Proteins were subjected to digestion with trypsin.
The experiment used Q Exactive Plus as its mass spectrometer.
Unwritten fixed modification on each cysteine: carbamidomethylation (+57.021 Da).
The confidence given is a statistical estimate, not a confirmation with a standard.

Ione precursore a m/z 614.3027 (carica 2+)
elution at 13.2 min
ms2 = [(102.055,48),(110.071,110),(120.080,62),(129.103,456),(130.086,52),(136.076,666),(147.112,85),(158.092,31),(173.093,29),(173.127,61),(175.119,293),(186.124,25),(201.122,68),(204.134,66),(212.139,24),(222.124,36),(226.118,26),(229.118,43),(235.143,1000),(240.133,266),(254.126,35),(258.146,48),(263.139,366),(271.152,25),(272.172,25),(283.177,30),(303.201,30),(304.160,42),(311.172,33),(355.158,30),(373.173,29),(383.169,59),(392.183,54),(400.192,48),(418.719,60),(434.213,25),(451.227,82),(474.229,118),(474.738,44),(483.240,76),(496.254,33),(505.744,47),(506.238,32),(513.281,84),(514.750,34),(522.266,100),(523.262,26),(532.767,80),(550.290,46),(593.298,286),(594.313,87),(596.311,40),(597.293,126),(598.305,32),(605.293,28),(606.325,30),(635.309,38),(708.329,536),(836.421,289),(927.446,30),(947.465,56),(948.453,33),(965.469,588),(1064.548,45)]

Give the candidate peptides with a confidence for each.
1. YVEKDAAFER 0.99

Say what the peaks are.
- 102.055: imm. E
- 120.080: imm. F
- 136.076: imm. Y
- 158.092: y1-NH3
- 175.119: y1
- 201.122: internal-VE-CO
- 229.118: internal-VE
- 235.143: a2
- 240.133: internal-EK-H2O
- 258.146: internal-EK
- 263.139: b2
- 304.160: y2
- 373.173: internal-EKD
- 392.183: b3
- 418.719: y7^2
- 451.227: y3
- 474.229: y8-H2O^2
- 483.240: y8^2
- 522.266: y4
- 532.767: y9^2
- 593.298: y5
- 605.293: precursor-H2O^2
- 635.309: b5
- 708.329: y6
- 836.421: y7
- 947.465: y8-H2O
- 948.453: y8-NH3
- 965.469: y8
- 1064.548: y9

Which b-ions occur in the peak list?
b2, b3 and b5.